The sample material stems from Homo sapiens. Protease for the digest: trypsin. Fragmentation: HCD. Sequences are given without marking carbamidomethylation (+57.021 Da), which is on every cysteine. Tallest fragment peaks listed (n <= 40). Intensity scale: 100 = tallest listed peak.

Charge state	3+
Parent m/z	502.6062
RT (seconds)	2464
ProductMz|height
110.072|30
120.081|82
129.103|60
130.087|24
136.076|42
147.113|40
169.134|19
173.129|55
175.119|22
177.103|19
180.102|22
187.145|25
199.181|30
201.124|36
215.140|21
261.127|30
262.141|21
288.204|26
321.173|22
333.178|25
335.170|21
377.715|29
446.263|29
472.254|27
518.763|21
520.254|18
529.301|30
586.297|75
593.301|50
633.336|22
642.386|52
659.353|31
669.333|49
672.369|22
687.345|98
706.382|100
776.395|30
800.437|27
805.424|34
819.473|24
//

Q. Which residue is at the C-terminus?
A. K (lysine).

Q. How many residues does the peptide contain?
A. 13 residues.

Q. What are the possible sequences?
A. RDISNTLIM(ox)LADK - very strong

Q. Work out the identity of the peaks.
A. 147.113: y1 +K | 262.141: y2 +D | 333.178: y3 +A | 446.263: y4 +L | 593.301: y5 +M(ox) | 706.382: y6 +I | 819.473: y7 +L | 472.254: b4 | 586.297: b5 +N | 687.345: b6 +T | 800.437: b7 +L | 129.103: y1-H2O | 130.087: y1-NH3 | 529.301: y5-CH4SO | 642.386: y6-CH4SO | 669.333: b6-H2O | 335.170: b6-H2O²⁺ | 659.353: a6 | 173.129: int(IS-CO) | 187.145: int(TL-CO) | 201.124: int(IS) | 215.140: int(TL) | 261.127: int(IM(ox))

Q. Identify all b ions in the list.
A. b4, b5, b6 and b7.

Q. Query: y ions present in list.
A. y1, y2, y3, y4, y5, y6 and y7.

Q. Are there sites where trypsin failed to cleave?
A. Missed cleavages: 1; C-terminal to R1.

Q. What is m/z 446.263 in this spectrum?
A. For m/z 446.263, the assignment is y4: the last 4 residues (LADK), charge 1+.